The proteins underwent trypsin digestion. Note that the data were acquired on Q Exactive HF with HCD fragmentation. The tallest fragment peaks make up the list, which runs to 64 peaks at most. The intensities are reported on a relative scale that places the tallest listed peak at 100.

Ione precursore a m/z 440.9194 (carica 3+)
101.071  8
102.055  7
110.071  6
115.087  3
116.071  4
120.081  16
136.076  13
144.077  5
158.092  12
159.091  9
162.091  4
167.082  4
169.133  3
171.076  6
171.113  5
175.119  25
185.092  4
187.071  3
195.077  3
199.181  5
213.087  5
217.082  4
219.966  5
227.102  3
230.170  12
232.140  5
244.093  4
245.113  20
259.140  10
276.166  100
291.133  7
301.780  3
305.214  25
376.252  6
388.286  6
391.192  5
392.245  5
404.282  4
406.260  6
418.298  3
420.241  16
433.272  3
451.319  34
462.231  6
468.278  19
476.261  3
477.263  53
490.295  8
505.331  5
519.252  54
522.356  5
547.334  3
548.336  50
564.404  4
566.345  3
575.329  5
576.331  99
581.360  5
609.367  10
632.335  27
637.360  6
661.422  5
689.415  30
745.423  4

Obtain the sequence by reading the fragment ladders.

Precursor m/z 440.9194, charge 3+, neutral mass 1319.736 Da.

Reading from the C-terminal end, the y series starts at water plus a proton (19.018):
y1 175.119: +156.101 = R
y2 276.166: +101.047 = T
y3 391.192: +115.026 = D
y4 462.231: +71.039 = A
y5 519.252: +57.021 = G
y6 632.335: +113.083 = L/I
y7 745.423: +113.088 = L/I
Remaining mass between the last y ion and MH+: 575.32 = a gap that fits D + R, after taking off the terminal +304.21 (order open)

b series (read from the N-terminus; start 1.007, a proton):
b1 420.241: +419.234 = D with the terminal +304.21
b2 477.263: +57.022 = G
b3 576.331: +99.068 = V
b4 689.415: +113.084 = L/I

Assigned peptide [TMTpro]-DGVILGADTR, theoretical mass 1319.737 Da. The ladders do not distinguish L from I.

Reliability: near certain, 99%
Matched peaks: 175.119 [y1] | 276.166 [y2] | 391.192 [y3] | 462.231 [y4] | 519.252 [y5] | 632.335 [y6] | 745.423 [y7] | 420.241 [b1] | 477.263 [b2] | 576.331 [b3] | 689.415 [b4] | 158.092 [y1-NH3] | 259.140 [y2-NH3] | 392.245 [a1] | 548.336 [a3] | 661.422 [a4] | 171.113 [internal-LG] | 187.071 [internal-AD] | 217.082 [internal-DT] | 244.093 [internal-GAD] | 305.214 [cleaved tag]